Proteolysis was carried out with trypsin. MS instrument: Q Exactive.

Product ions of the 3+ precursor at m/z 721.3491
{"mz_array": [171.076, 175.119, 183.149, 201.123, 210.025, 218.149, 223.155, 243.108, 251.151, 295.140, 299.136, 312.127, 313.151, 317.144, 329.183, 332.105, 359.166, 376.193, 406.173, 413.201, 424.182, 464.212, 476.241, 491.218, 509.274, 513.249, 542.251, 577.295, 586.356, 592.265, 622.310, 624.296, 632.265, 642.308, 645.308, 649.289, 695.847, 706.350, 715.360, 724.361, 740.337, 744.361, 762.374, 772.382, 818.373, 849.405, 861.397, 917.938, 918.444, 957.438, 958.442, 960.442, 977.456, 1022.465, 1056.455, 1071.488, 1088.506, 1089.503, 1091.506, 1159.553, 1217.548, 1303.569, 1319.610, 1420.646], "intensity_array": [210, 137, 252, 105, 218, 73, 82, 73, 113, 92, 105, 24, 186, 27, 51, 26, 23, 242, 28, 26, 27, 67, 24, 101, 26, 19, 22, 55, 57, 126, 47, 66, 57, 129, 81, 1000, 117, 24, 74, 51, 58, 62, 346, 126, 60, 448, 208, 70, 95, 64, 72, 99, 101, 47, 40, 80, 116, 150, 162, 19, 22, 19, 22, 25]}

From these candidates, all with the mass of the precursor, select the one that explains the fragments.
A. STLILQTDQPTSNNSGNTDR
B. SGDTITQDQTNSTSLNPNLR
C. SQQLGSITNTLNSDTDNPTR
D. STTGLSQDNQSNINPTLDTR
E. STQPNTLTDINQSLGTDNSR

Result: E, STQPNTLTDINQSLGTDNSR.

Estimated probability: 0.99
Ion assignments: 175.119 = y_1, 376.193 = y_3, 491.218 = y_4, 592.265 = y_5, 649.289 = y_6, 762.374 = y_7, 849.405 = y_8, 977.456 = y_9, 1091.506 = y_10, 1319.610 = y_12, 1420.646 = y_13, 317.144 = b_3, 958.442 = b_9, 359.166 = y_3-NH3, 632.265 = y_6-NH3, 744.361 = y_7-H2O, 960.442 = y_9-NH3, 171.076 = b_2-H2O, 299.136 = b_3-H2O, 724.361 = b_7-H2O, 201.123 = int SL, 243.108 = int NQ, 295.140 = int PNT-H2O, 313.151 = int PNT, 329.183 = int NTL, 642.308 = int PNTLTD